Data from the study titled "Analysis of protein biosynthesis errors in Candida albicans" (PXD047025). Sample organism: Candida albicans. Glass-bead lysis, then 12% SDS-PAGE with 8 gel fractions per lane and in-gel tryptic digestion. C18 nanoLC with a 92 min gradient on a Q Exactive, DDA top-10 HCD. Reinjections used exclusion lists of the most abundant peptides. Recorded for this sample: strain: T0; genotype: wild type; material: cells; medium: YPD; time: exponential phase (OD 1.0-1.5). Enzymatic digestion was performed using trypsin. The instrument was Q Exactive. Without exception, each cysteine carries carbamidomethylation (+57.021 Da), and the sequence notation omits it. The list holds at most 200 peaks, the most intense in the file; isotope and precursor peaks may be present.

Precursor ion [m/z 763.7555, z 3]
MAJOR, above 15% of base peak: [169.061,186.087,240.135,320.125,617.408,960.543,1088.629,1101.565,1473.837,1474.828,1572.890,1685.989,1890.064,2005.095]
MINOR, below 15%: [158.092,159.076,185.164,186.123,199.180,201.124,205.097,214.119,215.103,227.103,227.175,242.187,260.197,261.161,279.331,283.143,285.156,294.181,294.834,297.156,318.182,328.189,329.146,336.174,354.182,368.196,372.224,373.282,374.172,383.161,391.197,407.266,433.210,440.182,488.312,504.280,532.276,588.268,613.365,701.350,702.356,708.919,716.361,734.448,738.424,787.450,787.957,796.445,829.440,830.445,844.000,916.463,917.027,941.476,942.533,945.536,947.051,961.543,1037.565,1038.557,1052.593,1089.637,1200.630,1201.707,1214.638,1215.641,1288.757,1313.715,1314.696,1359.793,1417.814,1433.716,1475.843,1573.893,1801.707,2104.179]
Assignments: 260.197 [y2 +IK], 373.282 [y3 +I], 488.312 [y4 +D], 734.448 [y6 +FV], 960.543 [y8 +PE], 1088.629 [y9 +K], 1201.707 [y10 +L], 1288.757 [y11 +S], 1359.793 [y12 +A], 708.919 [y13²⁺ +G], 1473.837 [y14 +G], 1572.890 [y15 +V], 1685.989 [y16 +L], 917.027 [y17²⁺ +F], 1890.064 [y18 +G], 945.536 [y18²⁺], 2005.095 [y19 +D], 2104.179 [y20 +V], 1052.593 [y20²⁺], 186.087 [b2 +AN], 285.156 [b3 +V], 242.187 [y2-H2O], 942.533 [y8-H2O], 169.061 [b2-NH3], 383.161 [b4-NH3], 440.182 [b5-NH3], 158.092 [a2], 159.076 [int AS], 186.123 [int NV-CO], 199.180 [int II-CO], 201.124 [int SL], 205.097 [int GF], 214.119 [int NV], 215.103 [int VD], 227.103 [int PE], 227.175 [int II], 261.161 [int FL], 318.182 [int GFL], 320.125 [int DGF], 328.189 [int VDI], 329.146 [int NVD], 374.172 [int PEF], 433.210 [int DGFL], 588.268 [int PEFVD], 701.350 [int PEFVDI], 702.356 [int PEFVDI isotope], 961.543 [y8 isotope], 1089.637 [y9 isotope], 1474.828 [y14 isotope], 1475.843 [y14 2nd isotope], 1573.893 [y15 isotope]
Ranked matches: {"ANVDGFLVGGASLKPEFVDIIK": 0.99}
Theoretical neutral mass: 2288.2416 Da; Share of listed intensity explained: 76%; Cleavages seen: 17 of 21; From protein: Triosephosphate isomerase (TPI1, Q9P940); Location: 224-245; Observed mass: 2288.245 Da